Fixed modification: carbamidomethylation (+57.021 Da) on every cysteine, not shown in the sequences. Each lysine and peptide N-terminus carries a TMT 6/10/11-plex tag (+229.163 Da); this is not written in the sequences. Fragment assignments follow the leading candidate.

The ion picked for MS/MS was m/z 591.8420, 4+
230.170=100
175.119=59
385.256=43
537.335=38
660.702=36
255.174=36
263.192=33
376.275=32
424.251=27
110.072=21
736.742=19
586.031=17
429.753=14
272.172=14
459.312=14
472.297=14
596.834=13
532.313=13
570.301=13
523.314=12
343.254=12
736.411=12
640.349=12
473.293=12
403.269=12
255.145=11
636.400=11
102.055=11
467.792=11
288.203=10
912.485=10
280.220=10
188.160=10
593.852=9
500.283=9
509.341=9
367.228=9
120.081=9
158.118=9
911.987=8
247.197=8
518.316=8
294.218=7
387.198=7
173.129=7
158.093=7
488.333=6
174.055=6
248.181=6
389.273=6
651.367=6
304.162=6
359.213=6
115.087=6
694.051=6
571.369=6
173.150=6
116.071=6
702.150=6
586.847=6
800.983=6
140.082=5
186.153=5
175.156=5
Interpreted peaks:
175.12 y1 +R
272.17 y2 +P
385.26 y3 +I
500.28 y4 +D
586.85 y8++
651.37 y9++ +E
294.22 b1++ +K
403.27 b3++ +AF
467.79 b4++ +E
532.31 b5++ +E
596.83 b6++ +E
640.35 b7++ +S
660.70 b11+++
158.09 y1-NH3
255.15 y2-NH3
102.06 imm E
120.08 imm F
230.17 whole tag
Match: KAFEEESVEKDIPR
Confidence: confident
Mods: only the fixed ones
Elemental formula: C97[13C]12H177N22[15N]3O32
Calculated monoisotopic mass: 2363.3305 Da
Precursor error: +3.5 ppm
Share of listed intensity explained: 41%
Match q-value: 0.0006
Organism: Mus musculus
Order taken from the database: A2-F3, V8-K10

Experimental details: Species sampled: Mus musculus. Sample conditions: strain: C57BL/6 background; material: tibialis anterior muscle; health: mixed: healthy and Duchenne muscular dystrophy models; time: 16 weeks of age; multiplexed genotypes: wild type, mdx, mdx52 (3 mice each); fraction: IEF fraction 60. The enzyme used for digestion was trypsin. The mass spectrometer used was Q Exactive, with HCD as the fragmentation method.